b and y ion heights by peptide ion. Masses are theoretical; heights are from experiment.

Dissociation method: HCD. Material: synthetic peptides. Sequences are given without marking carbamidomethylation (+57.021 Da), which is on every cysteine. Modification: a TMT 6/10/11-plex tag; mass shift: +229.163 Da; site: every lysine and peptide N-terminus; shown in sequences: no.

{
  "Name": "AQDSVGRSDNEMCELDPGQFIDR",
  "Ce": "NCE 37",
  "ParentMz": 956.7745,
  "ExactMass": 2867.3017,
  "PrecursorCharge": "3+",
  "peak_list": [[175.119, 290, "y1"], [290.146, 20, "y2"], [301.207, 80, "b1"], [403.230, 20, "y3"], [429.266, 40, "b2"], [544.293, 180, "b3"], [550.298, 30, "y4"], [573.291, 170, "b9++"], [630.312, 30, "b10++"], [631.325, 70, "b4"], [678.357, 20, "y5"], [694.834, 60, "b11++"], [730.393, 60, "b5"], [735.378, 20, "y6"], [760.354, 40, "b12++"], [787.415, 20, "b6"], [832.431, 999, "y7"], [840.369, 40, "b13++"], [904.891, 110, "b14++"], [961.433, 40, "b15++"], [1018.946, 370, "b16++"], [1060.542, 20, "y9"], [1145.575, 20, "b9"], [1163.015, 30, "y20++"], [1189.585, 10, "y10"], [1347.602, 10, "b22++"], [1349.615, 20, "y11"], [1723.741, 10, "y14"]]
}

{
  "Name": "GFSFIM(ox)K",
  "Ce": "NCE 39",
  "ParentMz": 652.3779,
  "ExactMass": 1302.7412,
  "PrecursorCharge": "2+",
  "peak_list": [[287.192, 989, "b1"], [376.276, 999, "y1"], [434.260, 593, "b2"], [521.292, 552, "b3"], [523.311, 125, "y2"], [636.395, 62, "y3"], [668.361, 749, "b4"], [781.445, 552, "b5"], [783.464, 31, "y4"], [870.496, 42, "y5"]]
}

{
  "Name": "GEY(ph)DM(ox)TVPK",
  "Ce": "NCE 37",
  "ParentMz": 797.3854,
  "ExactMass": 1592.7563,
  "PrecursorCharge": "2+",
  "peak_list": [[287.192, 60, "b1"], [376.276, 90, "y1"], [416.234, 90, "b2"], [473.328, 999, "y2"], [572.397, 130, "y3"], [659.264, 30, "b3"], [673.445, 40, "y4"], [774.291, 220, "b4"], [820.480, 20, "y5"], [921.326, 20, "b5"], [1022.374, 20, "b6"], [1121.442, 20, "b7"]]
}

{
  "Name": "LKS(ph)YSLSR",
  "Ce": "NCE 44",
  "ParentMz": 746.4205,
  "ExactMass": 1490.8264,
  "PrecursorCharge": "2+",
  "peak_list": [[175.119, 999, "y1"], [262.151, 260, "y2"], [343.254, 500, "b1"], [375.235, 130, "y3"], [462.267, 140, "y4"], [625.330, 170, "y5"], [700.512, 90, "b2"]]
}

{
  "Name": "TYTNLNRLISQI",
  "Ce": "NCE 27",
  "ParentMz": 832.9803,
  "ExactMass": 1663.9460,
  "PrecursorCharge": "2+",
  "peak_list": [[260.160, 50, "y2"], [331.218, 260, "b1"], [347.193, 140, "y3"], [494.281, 160, "b2"], [546.804, 130, "b7++"], [595.329, 160, "b3"], [603.346, 160, "b8++"], [659.888, 500, "b9++"], [703.404, 260, "b10++"], [767.433, 999, "b11++"], [822.456, 110, "b5"], [843.505, 100, "y7"], [956.589, 60, "y8"], [1070.632, 90, "y9"], [1171.679, 200, "y10"], [1318.768, 130, "b9"], [1334.743, 160, "y11"]]
}

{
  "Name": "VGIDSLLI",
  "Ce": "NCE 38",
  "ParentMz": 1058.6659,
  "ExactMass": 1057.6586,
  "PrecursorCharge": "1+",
  "peak_list": [[245.186, 20, "y2"], [329.239, 569, "b1"], [358.270, 60, "y3"], [386.260, 719, "b2"], [499.344, 250, "b3"], [614.371, 999, "b4"], [673.413, 140, "y6"], [701.403, 549, "b5"], [814.487, 190, "b6"], [927.571, 40, "b7"]]
}

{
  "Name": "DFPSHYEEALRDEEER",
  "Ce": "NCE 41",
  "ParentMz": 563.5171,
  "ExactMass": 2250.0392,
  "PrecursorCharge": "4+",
  "peak_list": [[175.119, 549, "y1"], [304.162, 450, "y2"], [345.197, 849, "b1"], [417.191, 20, "y6++"], [433.204, 110, "y3"], [473.733, 20, "y7++"], [488.740, 40, "b6++"], [492.266, 999, "b2"], [509.252, 160, "y8++"], [525.906, 60, "y12+++"], [553.261, 80, "b7++"], [562.247, 190, "y4"], [573.773, 200, "y9++"], [589.318, 240, "b3"], [617.783, 60, "b8++"], [638.294, 320, "y10++"], [653.301, 20, "b9++"], [676.350, 729, "b4"], [719.826, 659, "y11++"], [788.355, 100, "y12++"], [813.409, 50, "b5"], [831.871, 90, "y13++"], [880.398, 30, "y14++"]]
}

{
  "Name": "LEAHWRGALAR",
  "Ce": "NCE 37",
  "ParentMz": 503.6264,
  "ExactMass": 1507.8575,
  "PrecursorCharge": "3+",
  "peak_list": [[175.119, 999, "y1"], [246.156, 80, "y2"], [322.204, 20, "y6++"], [340.700, 80, "b4++"], [343.254, 280, "b1"], [359.240, 60, "y3"], [430.277, 70, "y4"], [433.740, 30, "b5++"], [472.297, 909, "b2"], [483.773, 50, "y8++"], [487.299, 490, "y5"], [511.790, 60, "b6++"]]
}

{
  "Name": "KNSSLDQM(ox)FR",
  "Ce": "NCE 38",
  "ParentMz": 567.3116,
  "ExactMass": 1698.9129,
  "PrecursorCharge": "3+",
  "peak_list": [[175.119, 140, "y1"], [294.218, 60, "b1++"], [322.187, 50, "y2"], [351.239, 70, "b2++"], [394.755, 80, "b3++"], [438.271, 110, "b4++"], [494.813, 110, "b5++"], [552.327, 999, "b6++"], [597.281, 70, "y4"], [616.356, 330, "b7++"], [689.874, 50, "b8++"], [712.308, 10, "y5"], [763.408, 30, "b9++"], [1103.646, 10, "b6"]]
}

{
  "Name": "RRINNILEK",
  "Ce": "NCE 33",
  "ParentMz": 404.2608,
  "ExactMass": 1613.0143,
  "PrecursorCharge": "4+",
  "peak_list": [[257.171, 60, "b4+++"], [271.690, 30, "b2++"], [295.186, 460, "b5+++"], [328.232, 10, "b3++"], [332.880, 140, "b6+++"], [370.575, 40, "b7+++"], [376.276, 629, "y1"], [385.253, 50, "b4++"], [413.589, 20, "b8+++"], [442.275, 629, "b5++"], [480.290, 10, "y6++"], [498.817, 230, "b6++"], [505.318, 999, "y2"], [542.372, 20, "b2"], [555.359, 50, "b7++"], [618.402, 230, "y3"], [731.486, 10, "y4"], [845.529, 90, "y5"]]
}

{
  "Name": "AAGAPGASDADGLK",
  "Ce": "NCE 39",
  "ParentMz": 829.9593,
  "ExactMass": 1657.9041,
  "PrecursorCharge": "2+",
  "peak_list": [[301.207, 470, "b1"], [372.244, 370, "b2"], [376.276, 539, "y1"], [429.266, 799, "b3"], [489.360, 80, "y2"], [500.303, 879, "b4"], [546.381, 999, "y3"], [580.311, 80, "y10++"], [597.356, 20, "b5"], [654.377, 70, "b6"], [661.408, 110, "y4"], [725.414, 70, "b7"], [732.445, 280, "y5"], [812.446, 30, "b8"], [847.472, 50, "y6"], [927.473, 130, "b9"], [934.504, 70, "y7"], [998.510, 20, "b10"], [1005.541, 40, "y8"], [1062.563, 30, "y9"], [1113.537, 110, "b11"], [1159.616, 220, "y10"], [1170.559, 30, "b12"], [1230.653, 20, "y11"], [1283.643, 20, "b13"], [1287.674, 30, "y12"], [1358.711, 30, "y13"]]
}

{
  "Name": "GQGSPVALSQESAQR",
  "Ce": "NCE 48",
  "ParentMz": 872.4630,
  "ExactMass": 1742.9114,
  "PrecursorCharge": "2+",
  "peak_list": [[175.119, 769, "y1"], [287.192, 669, "b1"], [303.178, 110, "y2"], [374.215, 130, "y3"], [415.250, 559, "b2"], [461.247, 440, "y4"], [472.272, 529, "b3"], [559.304, 999, "b4"], [590.289, 70, "y5"], [656.357, 50, "b5"], [718.348, 40, "y6"], [755.425, 450, "b6"], [805.380, 80, "y7"], [826.462, 390, "b7"], [918.464, 40, "y8"], [939.546, 50, "b8"], [989.501, 50, "y9"], [1026.578, 20, "b9"], [1185.622, 40, "y11"], [1329.676, 20, "y13"]]
}

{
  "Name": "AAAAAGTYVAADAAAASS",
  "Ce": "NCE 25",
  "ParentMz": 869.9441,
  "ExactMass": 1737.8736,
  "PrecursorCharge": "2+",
  "peak_list": [[193.082, 125, "y2"], [335.156, 187, "y4"], [406.193, 125, "y5"], [443.282, 125, "b3"], [477.230, 62, "y6"], [514.319, 250, "b4"], [585.356, 437, "b5"], [642.377, 62, "b6"], [743.425, 500, "b7"], [906.488, 999, "b8"], [1005.557, 999, "b9"], [1076.594, 437, "b10"], [1147.631, 250, "b11"], [1262.658, 187, "b12"], [1333.695, 250, "b13"], [1404.732, 250, "b14"]]
}